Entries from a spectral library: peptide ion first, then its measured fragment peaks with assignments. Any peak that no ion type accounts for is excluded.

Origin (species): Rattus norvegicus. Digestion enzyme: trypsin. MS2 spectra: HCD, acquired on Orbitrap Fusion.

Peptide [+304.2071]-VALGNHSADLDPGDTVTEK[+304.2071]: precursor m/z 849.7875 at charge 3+
201.123, int 5 "internal TV"
225.098, int 8 "internal HS"
270.108, int 36 "internal DPG"
274.103, int 8 "internal SAD"
305.214, int 22 "tag ion"
371.156, int 14 "internal PGDT"
376.288, int 21 "a(1)"
404.282, int 56 "b(1)"
411.162, int 9 "internal HSAD"
439.762, int 5 "b(6)-H2O(2+)"
440.253, int 12 "b(6)-NH3(2+)"
448.767, int 39 "b(6)(2+)"
451.320, int 80 "y(1)"
470.223, int 5 "internal PGDTV"
475.320, int 47 "b(2)"
483.278, int 25 "b(7)-H2O(2+)"
483.770, int 12 "b(7)-NH3(2+)"
492.283, int 32 "b(7)(2+)"
518.796, int 16 "b(8)-H2O(2+)"
527.802, int 8 "b(8)(2+)"
562.352, int 8 "y(2)-H2O"
576.309, int 13 "b(9)-H2O(2+)"
576.801, int 19 "b(9)-NH3(2+)"
580.362, int 35 "y(2)"
585.315, int 61 "b(9)(2+)"
588.404, int 31 "b(3)"
641.856, int 5 "b(10)(2+)"
645.425, int 24 "b(4)"
681.410, int 86 "y(3)"
690.366, int 9 "b(11)-H2O(2+)"
699.370, int 29 "b(11)(2+)"
731.474, int 14 "a(5)"
759.468, int 100 "b(5)"
780.478, int 23 "y(4)"
881.526, int 21 "y(5)"
896.533, int 7 "b(6)"
1053.576, int 7 "y(7)"
1132.615, int 9 "y(8)-H2O"
1150.627, int 46 "y(8)"
1169.622, int 7 "b(9)"
1397.731, int 9 "b(11)"
Certainty: very high

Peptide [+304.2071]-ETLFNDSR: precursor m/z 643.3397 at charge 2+
120.081, int 7 "imm(F)"
157.108, int 2 "y(1)-H2O"
158.093, int 10 "y(1)-NH3"
175.119, int 17 "y(1)"
187.144, int 2 "internal TL-CO"
215.139, int 1 "internal TL"
230.077, int 1 "internal ND"
244.141, int 5 "y(2)-H2O"
245.125, int 9 "y(2)-NH3"
262.151, int 100 "y(2)"
305.214, int 6 "tag ion"
377.146, int 2 "internal FND"
377.178, int 2 "y(3)"
406.263, int 3 "a(1)"
434.257, int 11 "b(1)"
474.195, int 3 "y(4)-NH3"
491.221, int 1 "y(4)"
507.311, int 1 "a(2)"
517.295, int 2 "b(2)-H2O"
535.305, int 9 "b(2)"
620.393, int 3 "a(3)"
621.262, int 2 "y(5)-NH3"
630.378, int 2 "b(3)-H2O"
648.389, int 9 "b(3)"
751.373, int 1 "y(6)"
767.464, int 1 "a(4)"
795.459, int 4 "b(4)"
852.422, int 6 "y(7)"
909.500, int 2 "b(5)"
1024.527, int 4 "b(6)"
Certainty: very high

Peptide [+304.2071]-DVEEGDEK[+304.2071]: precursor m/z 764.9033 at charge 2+
305.215, int 24 "tag ion"
420.242, int 100 "b(1)"
451.320, int 40 "y(1)"
491.315, int 12 "a(2)"
519.310, int 29 "b(2)"
562.352, int 9 "y(2)-H2O"
580.363, int 53 "y(2)"
620.358, int 9 "a(3)"
648.353, int 40 "b(3)"
695.390, int 5 "y(3)"
749.401, int 6 "a(4)"
752.411, int 26 "y(4)"
777.396, int 27 "b(4)"
834.417, int 6 "b(5)"
863.444, int 4 "y(5)-H2O"
881.454, int 11 "y(5)"
931.436, int 3 "b(6)-H2O"
949.444, int 41 "b(6)"
992.486, int 5 "y(6)-H2O"
1010.499, int 8 "y(6)"
1050.491, int 4 "a(7)"
1078.485, int 10 "b(7)"
1109.565, int 13 "y(7)"
Certainty: very high

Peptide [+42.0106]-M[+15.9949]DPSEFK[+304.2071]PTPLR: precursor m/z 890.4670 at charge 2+
120.081, int 4 "imm(F)"
175.119, int 27 "y(1)"
190.054, int 11 "b(1)"
305.080, int 4 "b(2)"
305.214, int 25 "tag ion"
368.230, int 12 "y(3)-NH3"
385.256, int 14 "y(3)"
469.277, int 7 "y(4)-NH3"
508.333, int 5 "y(6)(2+)"
565.345, int 6 "y(5)-H2O"
581.866, int 5 "y(7)(2+)"
583.357, int 25 "y(5)"
689.904, int 4 "y(9)(2+)"
729.427, int 6 "y(10)-H2O(2+)"
738.431, int 100 "y(10)(2+)"
858.466, int 9 "p-CH4SO(2+)"
858.969, int 11 "p-CH4SO(2+) M+1"
893.505, int 8 "internal PSEFK[+304.2071]"
1015.662, int 4 "y(6)"
1162.726, int 6 "y(7)"
1475.854, int 6 "y(10)"
Certainty: very high

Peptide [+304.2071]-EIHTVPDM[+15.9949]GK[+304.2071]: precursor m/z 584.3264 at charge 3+
185.092, int 11 "internal PD-CO"
213.087, int 24 "internal PD"
221.103, int 13 "internal HT-H2O"
239.114, int 5 "internal HT"
251.150, int 4 "internal IH"
305.214, int 13 "tag ion"
334.187, int 9 "internal IHT-H2O"
342.703, int 65 "b(3)(2+)"
352.197, int 3 "internal IHT"
360.122, int 6 "internal PDM[+15.9949]"
384.222, int 98 "b(4)-H2O(2+)"
393.227, int 50 "b(4)(2+)"
402.232, int 13 "y(5)-CH4SO(2+)"
406.262, int 9 "a(1)"
434.232, int 16 "y(5)(2+)"
434.257, int 88 "b(1)"
451.320, int 21 "y(1)"
508.341, int 46 "y(2)"
519.346, int 13 "a(2)"
547.341, int 100 "b(2)"
591.378, int 41 "y(3)-CH4SO"
655.376, int 13 "y(3)"
656.404, int 9 "a(3)"
684.399, int 21 "b(3)"
706.405, int 17 "y(4)-CH4SO"
757.451, int 5 "a(4)"
767.437, int 18 "b(4)-H2O"
770.402, int 9 "y(4)"
785.448, int 12 "b(4)"
803.458, int 44 "y(5)-CH4SO"
866.505, int 6 "b(5)-H2O"
867.457, int 11 "y(5)"
Certainty: very high

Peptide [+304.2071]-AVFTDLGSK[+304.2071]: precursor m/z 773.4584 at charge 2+
120.081, int 13 "imm(F)"
305.214, int 41 "tag ion"
348.257, int 26 "a(1)"
376.251, int 100 "b(1)"
447.324, int 10 "a(2)"
451.320, int 42 "y(1)"
475.320, int 56 "b(2)"
538.352, int 19 "y(2)"
594.393, int 6 "a(3)"
595.374, int 25 "y(3)"
622.388, int 22 "b(3)"
708.458, int 33 "y(4)"
723.436, int 6 "b(4)"
820.454, int 3 "b(5)-H2O"
823.485, int 11 "y(5)"
838.463, int 49 "b(5)"
923.552, int 3 "a(6)"
924.533, int 9 "y(6)"
951.547, int 6 "b(6)"
1008.568, int 8 "b(7)"
1071.601, int 8 "y(7)"
1095.599, int 3 "b(8)"
1170.666, int 6 "y(8)"
Certainty: very high